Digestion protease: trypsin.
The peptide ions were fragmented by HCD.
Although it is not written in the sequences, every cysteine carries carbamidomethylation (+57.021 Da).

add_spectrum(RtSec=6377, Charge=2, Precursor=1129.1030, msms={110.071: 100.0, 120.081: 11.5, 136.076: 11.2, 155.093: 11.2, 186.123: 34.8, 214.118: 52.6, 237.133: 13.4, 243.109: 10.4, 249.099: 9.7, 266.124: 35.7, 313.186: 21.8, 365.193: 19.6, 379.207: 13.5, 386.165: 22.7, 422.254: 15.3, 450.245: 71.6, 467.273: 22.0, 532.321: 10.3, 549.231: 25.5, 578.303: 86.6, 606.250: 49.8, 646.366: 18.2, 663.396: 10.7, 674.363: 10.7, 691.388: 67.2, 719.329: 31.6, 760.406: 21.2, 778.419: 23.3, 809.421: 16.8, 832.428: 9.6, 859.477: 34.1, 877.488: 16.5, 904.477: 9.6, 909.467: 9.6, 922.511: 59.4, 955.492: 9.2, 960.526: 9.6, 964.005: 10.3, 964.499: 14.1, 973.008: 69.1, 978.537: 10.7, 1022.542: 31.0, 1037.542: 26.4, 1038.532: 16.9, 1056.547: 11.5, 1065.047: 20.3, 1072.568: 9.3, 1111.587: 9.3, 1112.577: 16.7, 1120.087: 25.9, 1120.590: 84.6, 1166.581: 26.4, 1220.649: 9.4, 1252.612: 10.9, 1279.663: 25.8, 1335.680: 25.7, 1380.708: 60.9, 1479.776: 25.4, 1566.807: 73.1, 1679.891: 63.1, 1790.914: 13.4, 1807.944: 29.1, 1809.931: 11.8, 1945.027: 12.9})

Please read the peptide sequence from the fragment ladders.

Precursor m/z 1129.1030 at 2+ works out to 2256.191 Da neutral mass.

The y series is read from the C-terminus and starts from water plus a proton (19.018):
y(n) 532.321: +513.303 = a gap that this step does not resolve
y(n) 646.366: +114.045 = N
y(n) 809.421: +163.055 = Y
y(n) 922.511: +113.090 = L/I
y(n) 1037.542: +115.031 = D
y(n) 1166.581: +129.039 = E
y(n) 1279.663: +113.082 = L/I
y(n) 1380.708: +101.045 = T
y(n) 1479.776: +99.068 = V
y(n) 1566.807: +87.031 = S
y(n) 1679.891: +113.084 = L/I
y(n) 1807.944: +128.053 = Q
From the end of the y ladder to the whole peptide (MH+): 449.25 = a gap that this step does not resolve

Series: b; read from: N-terminus; start: a proton (1.007):
b2 214.118: +213.111 = possibly G + R, or N + V (order not shown)
b3 313.186: +99.068 = V
b4 450.245: +137.059 = H
b5 578.303: +128.058 = Q
b6 691.388: +113.085 = L/I
b7 778.419: +87.031 = S
b8 877.488: +99.069 = V
b9 978.537: +101.049 = T
b11 1220.649: +242.112 = possibly E + L/I, or N + Q (order not shown)
b12 1335.680: +115.031 = D

Combined: <gap 213.111>VHQLSVTLEDLYN<gap 513.303>. These steps give only the mass of each gap. Mass does not tell L from I, so L stands for either.

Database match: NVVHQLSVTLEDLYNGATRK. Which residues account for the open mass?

213.111 = NV (calculated 213.111)
513.303 = GATRK (calculated 513.302)
The peptide's calculated mass is 2256.186 Da.

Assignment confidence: firm, 99%
Explained peaks:
ion	m/z
imm. H	110.071
b(5)+	578.303
precursor-NH3++	1120.590
y(14)+	1566.807
b(4)+	450.245
y(17)++	973.008
b(6)+	691.388
y(15)+	1679.891
y(12)+	1380.708
y(8)+	922.511
b(2)+	214.118
HQ internal	266.124
a(2)+	186.123
b(8)-H2O+	859.477
y(18)++	1022.542
y(16)+	1807.944
y(10)+	1166.581
y(9)+	1037.542
precursor-H2O++	1120.087
y(11)+	1279.663
b(12)+	1335.680
y(13)+	1479.776
b(7)+	778.419
b(3)+	313.186
b(7)-H2O+	760.406
VHQ internal	365.193
y(6)+	646.366
y(7)+	809.421
b(8)+	877.488
y(17)-NH3++	964.499
HQL internal	379.207
y(16)-NH3+	1790.914
VH internal	237.133
y(17)+	1945.027
imm. Y	136.076
b(6)-NH3+	674.363
b(9)+	978.537
a(6)+	663.396
NGA internal	243.109
y(5)+	532.321
y(17)-H2O++	964.005
b(9)-H2O+	960.526
y(16)++	904.477
b(11)+	1220.649